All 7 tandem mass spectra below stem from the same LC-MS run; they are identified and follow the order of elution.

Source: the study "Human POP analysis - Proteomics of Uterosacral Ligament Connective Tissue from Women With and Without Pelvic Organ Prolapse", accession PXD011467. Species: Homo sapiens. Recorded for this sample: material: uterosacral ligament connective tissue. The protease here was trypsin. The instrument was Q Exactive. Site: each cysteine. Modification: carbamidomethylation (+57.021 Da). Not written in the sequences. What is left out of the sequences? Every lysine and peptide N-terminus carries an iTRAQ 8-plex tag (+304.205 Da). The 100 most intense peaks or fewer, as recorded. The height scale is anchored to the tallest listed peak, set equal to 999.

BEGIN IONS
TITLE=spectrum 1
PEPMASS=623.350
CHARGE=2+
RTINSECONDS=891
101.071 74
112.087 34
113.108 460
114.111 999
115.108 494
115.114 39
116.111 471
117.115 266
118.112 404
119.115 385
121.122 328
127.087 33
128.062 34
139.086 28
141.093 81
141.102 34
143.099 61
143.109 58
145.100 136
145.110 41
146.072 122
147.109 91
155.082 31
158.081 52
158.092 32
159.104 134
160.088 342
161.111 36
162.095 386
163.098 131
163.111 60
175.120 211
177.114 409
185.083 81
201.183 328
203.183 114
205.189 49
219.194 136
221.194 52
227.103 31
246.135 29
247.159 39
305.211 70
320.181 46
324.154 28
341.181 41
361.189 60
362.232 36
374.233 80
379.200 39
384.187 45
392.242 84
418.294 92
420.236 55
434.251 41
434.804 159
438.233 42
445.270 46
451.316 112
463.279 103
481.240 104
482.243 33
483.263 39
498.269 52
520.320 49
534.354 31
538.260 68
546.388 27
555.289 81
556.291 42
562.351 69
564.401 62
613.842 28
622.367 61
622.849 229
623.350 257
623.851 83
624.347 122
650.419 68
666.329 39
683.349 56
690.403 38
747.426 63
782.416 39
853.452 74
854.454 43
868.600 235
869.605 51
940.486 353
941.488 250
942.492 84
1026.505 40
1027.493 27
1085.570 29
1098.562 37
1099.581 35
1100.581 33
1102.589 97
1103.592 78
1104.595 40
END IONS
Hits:
* SAVQGPPER selected as M+1 - 0.99
Mods: only the fixed ones
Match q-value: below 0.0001
Residues the ladder does not order: P6-E8
Fragment annotation: 114.111 = reporter, 115.108 = reporter, 116.111 = reporter, 113.108 = reporter, 118.112 = reporter, 119.115 = reporter, 121.122 = reporter, 117.115 = reporter, 623.350 = precursor++ M+1, 622.849 = precursor++, 175.120 = y1, 624.347 = precursor++ M+3, 481.240 = y4-NH3, 463.279 = b2, 392.242 = b1, 623.851 = precursor++ M+2, 555.289 = y5, 853.452 = y8, 101.071 = Imm-Q, 305.211 = whole tag, 562.351 = b3, 538.260 = y5-NH3, 747.426 = b5, 683.349 = y6, 498.269 = y4, 445.270 = b2-H2O, 384.187 = y3-NH3, 854.454 = y8 M+1, 556.291 = y5 M+1, 666.329 = y6-NH3, 782.416 = y7, 115.114 = reporter, 690.403 = b4, 112.087 = Imm-R-NH3, 482.243 = y4-NH3 M+1, 158.092 = y1-NH3, 534.354 = a3, 613.842 = precursor-H2O++

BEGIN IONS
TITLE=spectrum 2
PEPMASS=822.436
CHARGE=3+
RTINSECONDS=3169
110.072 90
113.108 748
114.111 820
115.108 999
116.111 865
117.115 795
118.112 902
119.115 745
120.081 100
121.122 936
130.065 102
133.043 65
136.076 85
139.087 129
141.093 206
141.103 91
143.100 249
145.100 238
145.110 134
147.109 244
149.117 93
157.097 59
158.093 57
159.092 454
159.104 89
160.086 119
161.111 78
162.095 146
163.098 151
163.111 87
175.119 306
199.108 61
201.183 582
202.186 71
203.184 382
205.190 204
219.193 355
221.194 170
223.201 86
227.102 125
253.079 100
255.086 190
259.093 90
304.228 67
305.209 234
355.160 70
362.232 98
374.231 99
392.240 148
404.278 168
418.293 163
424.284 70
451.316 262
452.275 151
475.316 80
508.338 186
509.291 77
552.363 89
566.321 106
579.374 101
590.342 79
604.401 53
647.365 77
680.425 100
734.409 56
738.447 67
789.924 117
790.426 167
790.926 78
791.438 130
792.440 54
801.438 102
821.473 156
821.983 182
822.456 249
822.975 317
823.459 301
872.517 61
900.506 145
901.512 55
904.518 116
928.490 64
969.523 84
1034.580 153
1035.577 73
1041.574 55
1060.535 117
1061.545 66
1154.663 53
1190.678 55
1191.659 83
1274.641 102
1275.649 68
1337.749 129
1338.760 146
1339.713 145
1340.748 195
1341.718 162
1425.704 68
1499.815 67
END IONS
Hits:
* VGEGPGVCWLAPEQTAGK selected as M+1 - 0.95
Mods: only the fixed ones
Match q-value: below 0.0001
Species: Homo sapiens
Residues the ladder does not order: G2-E3, P5-G6, W9-A11, P12-Q14
Fragment annotation: 115.108 = reporter, 121.122 = reporter, 118.112 = reporter, 116.111 = reporter, 114.111 = reporter, 117.115 = reporter, 113.108 = reporter, 119.115 = reporter, 159.092 = Imm-W, 451.316 = y1, 305.209 = whole tag, 508.338 = y2, 404.278 = b1, 1034.580 = y7, 900.506 = b7, 1060.535 = b8, 801.438 = b6, 579.374 = y3, 680.425 = y4, 590.342 = b3, 647.365 = b4, 1035.577 = y7 M+1, 1061.545 = b8 M+1, 133.043 = Imm-C(cam), 901.512 = b7 M+1

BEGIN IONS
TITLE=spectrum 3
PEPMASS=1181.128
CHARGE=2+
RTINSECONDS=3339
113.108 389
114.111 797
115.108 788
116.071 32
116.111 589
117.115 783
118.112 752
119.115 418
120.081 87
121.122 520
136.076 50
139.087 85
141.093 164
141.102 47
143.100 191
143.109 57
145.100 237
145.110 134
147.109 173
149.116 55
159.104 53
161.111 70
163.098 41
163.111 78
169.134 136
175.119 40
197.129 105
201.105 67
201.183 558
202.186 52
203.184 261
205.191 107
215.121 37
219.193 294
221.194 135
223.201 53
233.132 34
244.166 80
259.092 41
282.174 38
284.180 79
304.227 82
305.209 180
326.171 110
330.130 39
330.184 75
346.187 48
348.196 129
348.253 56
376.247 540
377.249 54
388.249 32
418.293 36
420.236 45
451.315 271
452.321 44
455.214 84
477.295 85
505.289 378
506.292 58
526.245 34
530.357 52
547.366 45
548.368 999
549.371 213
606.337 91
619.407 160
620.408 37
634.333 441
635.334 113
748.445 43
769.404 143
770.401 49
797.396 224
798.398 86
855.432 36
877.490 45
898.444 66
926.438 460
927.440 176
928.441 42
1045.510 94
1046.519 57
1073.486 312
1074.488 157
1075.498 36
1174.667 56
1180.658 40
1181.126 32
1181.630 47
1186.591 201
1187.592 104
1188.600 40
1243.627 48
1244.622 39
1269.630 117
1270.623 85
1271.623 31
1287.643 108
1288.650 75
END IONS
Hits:
* AEEYEFLTPVEEAPK selected as M+1 - 0.99
Mods: only the fixed ones
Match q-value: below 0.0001
Species: Homo sapiens
Residues the ladder does not order: F6-L7, P9-V10
Fragment annotation: 548.368 = y2, 114.111 = reporter, 115.108 = reporter, 117.115 = reporter, 118.112 = reporter, 116.111 = reporter, 376.247 = b1, 121.122 = reporter, 926.438 = b5, 634.333 = b3, 119.115 = reporter, 113.108 = reporter, 505.289 = b2, 451.315 = y1, 797.396 = b4, 549.371 = y2 M+1, 1186.591 = b7, 305.209 = whole tag, 927.440 = b5 M+1, 619.407 = y3, 769.404 = a4, 169.134 = int PV-CO, 1269.630 = b8-H2O, 635.334 = b3 M+1, 326.171 = int PVE, 1287.643 = b8, 197.129 = int PV, 1187.592 = b7 M+1, 606.337 = a3, 798.398 = b4 M+1, 1270.623 = b8-H2O M+1, 477.295 = a2, 455.214 = int PVEE, 1288.650 = b8 M+1, 898.444 = a5, 506.292 = b2 M+1, 348.253 = a1, 1174.667 = y8, 377.249 = b1 M+1, 530.357 = y2-H2O, 136.076 = Imm-Y, 770.401 = a4 M+1, 877.490 = y5, 452.321 = y1 M+1, 748.445 = y4, 928.441 = b5 M+2, 259.092 = int EE, 1188.600 = b7 M+2, 330.130 = int EEA, 620.408 = y3 M+1, 526.245 = int PVEEA, 1271.623 = b8-H2O M+2

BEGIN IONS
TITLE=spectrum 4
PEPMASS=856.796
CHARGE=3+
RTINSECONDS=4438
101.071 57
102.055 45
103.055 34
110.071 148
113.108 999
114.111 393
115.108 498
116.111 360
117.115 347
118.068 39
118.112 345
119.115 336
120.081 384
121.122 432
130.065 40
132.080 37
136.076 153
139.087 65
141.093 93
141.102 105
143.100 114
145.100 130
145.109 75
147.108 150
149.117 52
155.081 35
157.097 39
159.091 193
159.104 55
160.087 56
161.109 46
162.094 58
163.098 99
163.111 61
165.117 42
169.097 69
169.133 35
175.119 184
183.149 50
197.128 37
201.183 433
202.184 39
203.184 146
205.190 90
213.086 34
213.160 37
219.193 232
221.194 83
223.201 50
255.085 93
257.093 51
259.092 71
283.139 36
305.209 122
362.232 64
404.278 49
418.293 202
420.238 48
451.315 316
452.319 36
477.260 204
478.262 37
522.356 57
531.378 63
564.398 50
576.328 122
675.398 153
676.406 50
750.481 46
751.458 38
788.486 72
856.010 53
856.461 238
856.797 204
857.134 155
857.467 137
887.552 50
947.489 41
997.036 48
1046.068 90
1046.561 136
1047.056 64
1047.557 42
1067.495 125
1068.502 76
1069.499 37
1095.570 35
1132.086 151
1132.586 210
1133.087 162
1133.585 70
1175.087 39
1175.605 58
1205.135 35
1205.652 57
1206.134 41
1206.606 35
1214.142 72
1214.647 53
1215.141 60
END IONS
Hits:
* GDVVIVLTGWRPGSGFTNTMR selected as M+1 - 0.85
Mods: only the fixed ones
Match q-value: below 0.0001
Species: Homo sapiens
Residues the ladder does not order: L7-R11, P12-M20
Fragment annotation: 113.108 = reporter, 115.108 = reporter, 121.122 = reporter, 114.111 = reporter, 116.111 = reporter, 117.115 = reporter, 118.112 = reporter, 119.115 = reporter, 856.461 = precursor+++, 856.797 = precursor+++ M+1, 477.260 = b2, 159.091 = Imm-W, 175.119 = y1, 857.134 = precursor+++ M+2, 675.398 = b4, 857.467 = precursor+++ M+3, 1046.561 = y19++ M+1, 1067.495 = y10, 576.328 = b3, 1046.068 = y19++, 1068.502 = y10 M+1, 788.486 = b5, 1047.056 = y19++ M+2, 362.232 = b1, 676.406 = b4 M+1, 887.552 = b6, 1047.557 = y19++ M+3, 1069.499 = y10 M+2, 478.262 = b2 M+1

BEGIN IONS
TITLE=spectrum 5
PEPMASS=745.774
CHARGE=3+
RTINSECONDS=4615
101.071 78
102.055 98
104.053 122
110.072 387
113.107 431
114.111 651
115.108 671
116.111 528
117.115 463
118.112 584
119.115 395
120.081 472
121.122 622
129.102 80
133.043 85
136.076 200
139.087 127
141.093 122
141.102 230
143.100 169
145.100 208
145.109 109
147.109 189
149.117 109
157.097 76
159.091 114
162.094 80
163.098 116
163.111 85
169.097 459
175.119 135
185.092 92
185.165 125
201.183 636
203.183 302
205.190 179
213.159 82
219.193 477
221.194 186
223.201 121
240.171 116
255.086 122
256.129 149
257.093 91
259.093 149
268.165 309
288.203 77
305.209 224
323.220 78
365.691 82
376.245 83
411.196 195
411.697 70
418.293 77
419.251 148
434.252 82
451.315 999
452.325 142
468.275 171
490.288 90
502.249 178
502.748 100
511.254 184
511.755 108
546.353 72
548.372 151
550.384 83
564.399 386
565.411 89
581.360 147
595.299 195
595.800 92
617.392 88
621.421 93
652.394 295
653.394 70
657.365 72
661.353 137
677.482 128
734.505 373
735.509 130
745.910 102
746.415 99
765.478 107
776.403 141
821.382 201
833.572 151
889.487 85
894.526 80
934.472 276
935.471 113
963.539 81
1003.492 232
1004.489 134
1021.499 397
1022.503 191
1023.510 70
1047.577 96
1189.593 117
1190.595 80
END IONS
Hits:
* NAGNCLSPAVIVGLLK selected as M+1 - 0.99
Mods: only the fixed ones
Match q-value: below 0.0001
Species: Homo sapiens
Residues the ladder does not order: G3-N4, P8-A9, V10-I11
Fragment annotation: 451.315 = y1, 115.108 = reporter, 114.111 = reporter, 121.122 = reporter, 118.112 = reporter, 116.111 = reporter, 117.115 = reporter, 113.107 = reporter, 1021.499 = b7, 119.115 = reporter, 564.399 = y2, 734.505 = y4, 268.165 = int PAV, 934.472 = b6, 1003.492 = b7-H2O, 305.209 = whole tag, 821.382 = b5, 1022.503 = b7 M+1, 833.572 = y5, 256.129 = int SPA, 419.251 = b1, 661.353 = b4, 1004.489 = b7-H2O M+1, 735.509 = y4 M+1, 677.482 = y3, 1189.593 = b9, 935.471 = b6 M+1, 490.288 = b2, 133.043 = Imm-C(cam), 1190.595 = b9 M+1, 1023.510 = b7 M+2

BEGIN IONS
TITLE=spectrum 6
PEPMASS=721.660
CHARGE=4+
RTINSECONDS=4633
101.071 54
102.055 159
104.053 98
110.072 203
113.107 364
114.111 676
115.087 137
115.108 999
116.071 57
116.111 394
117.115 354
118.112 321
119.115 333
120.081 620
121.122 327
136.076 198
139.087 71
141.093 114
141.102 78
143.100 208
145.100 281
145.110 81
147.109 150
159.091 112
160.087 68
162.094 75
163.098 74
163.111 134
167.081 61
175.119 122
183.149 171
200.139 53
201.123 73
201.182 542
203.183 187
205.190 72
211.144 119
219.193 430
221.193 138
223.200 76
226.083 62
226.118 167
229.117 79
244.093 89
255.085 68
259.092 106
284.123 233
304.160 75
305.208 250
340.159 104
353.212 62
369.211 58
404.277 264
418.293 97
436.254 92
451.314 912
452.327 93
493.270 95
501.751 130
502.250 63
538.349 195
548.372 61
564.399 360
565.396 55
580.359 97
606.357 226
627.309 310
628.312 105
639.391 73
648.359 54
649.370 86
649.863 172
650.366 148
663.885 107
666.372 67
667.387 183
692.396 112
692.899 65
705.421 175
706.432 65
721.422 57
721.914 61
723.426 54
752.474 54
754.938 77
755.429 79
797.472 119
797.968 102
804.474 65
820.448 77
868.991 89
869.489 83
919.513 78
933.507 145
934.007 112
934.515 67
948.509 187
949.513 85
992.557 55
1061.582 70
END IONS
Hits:
* MGLVDQLVEPLGPGLKPPEER selected as M+1 - 0.99
Mods: only the fixed ones
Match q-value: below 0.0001
Species: Homo sapiens
Residues the ladder does not order: V8-E9, P10-L11, P13-K16, P17-E19
Fragment annotation: 115.108 = reporter, 114.111 = reporter, 116.111 = reporter, 113.107 = reporter, 117.115 = reporter, 119.115 = reporter, 121.122 = reporter, 118.112 = reporter, 627.309 = y5, 606.357 = b3, 948.509 = b6, 705.421 = b4, 102.055 = Imm-E, 175.119 = y1, 797.472 = y12++, 692.396 = y10++, 663.885 = y9++, 628.312 = y5 M+1, 797.968 = y12++ M+1, 104.053 = Imm-M, 493.270 = b2, 436.254 = b1, 949.513 = b6 M+1, 820.448 = b5, 304.160 = y2, 1061.582 = b7, 692.899 = y10++ M+1, 101.071 = Imm-Q

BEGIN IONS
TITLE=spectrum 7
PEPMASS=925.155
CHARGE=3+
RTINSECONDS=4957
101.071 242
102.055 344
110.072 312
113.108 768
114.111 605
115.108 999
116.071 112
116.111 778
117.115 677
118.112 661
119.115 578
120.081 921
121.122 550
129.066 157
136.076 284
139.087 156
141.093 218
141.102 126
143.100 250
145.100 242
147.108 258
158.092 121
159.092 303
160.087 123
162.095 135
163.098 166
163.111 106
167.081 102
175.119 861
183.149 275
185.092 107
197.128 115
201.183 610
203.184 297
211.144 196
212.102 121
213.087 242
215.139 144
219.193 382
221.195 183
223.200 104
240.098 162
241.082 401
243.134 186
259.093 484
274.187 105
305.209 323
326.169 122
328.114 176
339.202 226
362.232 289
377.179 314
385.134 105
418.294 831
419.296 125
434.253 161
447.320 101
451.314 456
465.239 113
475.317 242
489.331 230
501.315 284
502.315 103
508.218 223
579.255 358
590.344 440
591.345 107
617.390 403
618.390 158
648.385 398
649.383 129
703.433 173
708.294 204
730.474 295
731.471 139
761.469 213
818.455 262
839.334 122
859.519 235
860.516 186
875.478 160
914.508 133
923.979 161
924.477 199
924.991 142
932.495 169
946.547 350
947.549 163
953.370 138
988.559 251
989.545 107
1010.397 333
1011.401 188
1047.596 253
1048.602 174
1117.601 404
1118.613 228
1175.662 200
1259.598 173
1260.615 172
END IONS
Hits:
* GLDLN[Deamidated]GGPDDPLQQTGQLFGGLVR selected as M+1 - 0.90
Mods: deamidation on N5
Species: Homo sapiens
Residues the ladder does not order: P8-D10, P11-Q13, G16-Q17, G20-L22
Fragment annotation: 115.108 = reporter, 175.119 = y1, 116.111 = reporter, 113.108 = reporter, 117.115 = reporter, 118.112 = reporter, 114.111 = reporter, 119.115 = reporter, 121.122 = reporter, 590.344 = b3, 648.385 = y6, 946.547 = y9, 362.232 = b1, 501.315 = y5, 818.455 = b5, 1047.596 = y10, 475.317 = b2, 101.071 = Imm-Q, 339.202 = int PLQ, 761.469 = y7, 1175.662 = y11, 328.114 = int PDD, 1048.602 = y10 M+1, 703.433 = b4, 1259.598 = b10, 932.495 = b7, 947.549 = y9 M+1, 875.478 = b6, 649.383 = y6 M+1, 326.169 = int DPL, 158.092 = y1-NH3, 212.102 = int GGP, 591.345 = b3 M+1, 274.187 = y2, 385.134 = int GPDD, 502.315 = y5 M+1, 447.320 = a2